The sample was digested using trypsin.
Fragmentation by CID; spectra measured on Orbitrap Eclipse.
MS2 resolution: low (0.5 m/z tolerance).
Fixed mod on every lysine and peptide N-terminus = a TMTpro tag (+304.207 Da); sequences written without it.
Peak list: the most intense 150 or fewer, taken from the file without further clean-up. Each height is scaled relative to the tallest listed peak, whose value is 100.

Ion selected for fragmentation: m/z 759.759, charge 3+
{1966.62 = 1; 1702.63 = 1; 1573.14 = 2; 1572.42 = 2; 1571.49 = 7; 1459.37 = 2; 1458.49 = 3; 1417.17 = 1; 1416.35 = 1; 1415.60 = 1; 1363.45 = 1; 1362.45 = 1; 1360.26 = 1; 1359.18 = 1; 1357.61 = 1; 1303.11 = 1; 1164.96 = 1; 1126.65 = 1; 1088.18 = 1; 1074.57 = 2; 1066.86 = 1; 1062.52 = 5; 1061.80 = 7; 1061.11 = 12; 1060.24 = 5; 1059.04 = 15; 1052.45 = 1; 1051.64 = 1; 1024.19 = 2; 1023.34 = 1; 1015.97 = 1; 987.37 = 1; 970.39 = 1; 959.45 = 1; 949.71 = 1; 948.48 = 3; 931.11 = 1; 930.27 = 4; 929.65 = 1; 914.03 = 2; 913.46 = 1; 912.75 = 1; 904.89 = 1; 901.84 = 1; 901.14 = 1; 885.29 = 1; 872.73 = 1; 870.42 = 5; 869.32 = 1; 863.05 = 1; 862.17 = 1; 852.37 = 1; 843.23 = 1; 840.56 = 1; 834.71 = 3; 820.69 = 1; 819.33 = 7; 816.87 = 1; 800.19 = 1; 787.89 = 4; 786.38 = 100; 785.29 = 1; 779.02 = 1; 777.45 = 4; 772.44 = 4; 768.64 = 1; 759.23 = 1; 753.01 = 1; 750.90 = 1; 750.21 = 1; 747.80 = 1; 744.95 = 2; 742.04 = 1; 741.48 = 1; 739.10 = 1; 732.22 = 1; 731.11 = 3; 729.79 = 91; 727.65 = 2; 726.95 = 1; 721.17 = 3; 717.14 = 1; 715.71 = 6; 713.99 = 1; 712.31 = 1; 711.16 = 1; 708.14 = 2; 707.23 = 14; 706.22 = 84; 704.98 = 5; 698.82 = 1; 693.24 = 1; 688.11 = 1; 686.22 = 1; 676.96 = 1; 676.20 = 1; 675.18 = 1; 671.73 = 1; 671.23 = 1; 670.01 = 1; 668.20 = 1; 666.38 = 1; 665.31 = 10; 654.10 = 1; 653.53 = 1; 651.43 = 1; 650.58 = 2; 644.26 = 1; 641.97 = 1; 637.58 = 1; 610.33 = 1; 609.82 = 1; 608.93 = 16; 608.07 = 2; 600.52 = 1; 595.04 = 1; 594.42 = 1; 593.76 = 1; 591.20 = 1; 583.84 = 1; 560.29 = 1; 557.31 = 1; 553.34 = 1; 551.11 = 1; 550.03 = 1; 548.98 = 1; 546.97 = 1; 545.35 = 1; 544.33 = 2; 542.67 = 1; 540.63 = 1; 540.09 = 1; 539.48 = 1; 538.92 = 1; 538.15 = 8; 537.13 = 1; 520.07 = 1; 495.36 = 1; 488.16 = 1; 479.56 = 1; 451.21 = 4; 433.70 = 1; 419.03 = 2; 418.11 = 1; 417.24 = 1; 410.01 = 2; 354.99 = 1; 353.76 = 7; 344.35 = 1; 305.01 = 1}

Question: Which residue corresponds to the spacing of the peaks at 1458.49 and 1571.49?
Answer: The interval measures 113.00 and matches leucine or isoleucine (L/I), residue mass 113.08.

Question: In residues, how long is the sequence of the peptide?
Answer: 15 residues long.

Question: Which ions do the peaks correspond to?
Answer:
353.76	y4++
538.15	y2
544.33	b7++
608.93	b8++
665.31	b9++
706.22	y4
707.23	y4 isotope
729.79	b10++
772.44	a4
777.45	b11-H2O++
786.38	b11++
819.33	y5
834.71	b12++
870.42	b13++
914.03	b14++
948.48	y6
1458.49	b10
1459.37	b10 isotope
1571.49	b11
1572.42	b11 isotope

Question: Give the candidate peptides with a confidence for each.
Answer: RNPQTGEEIEIPASK
Confidence in the match: 99%

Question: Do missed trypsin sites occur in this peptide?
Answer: The enzyme failed to cut after R1, giving a count of 1.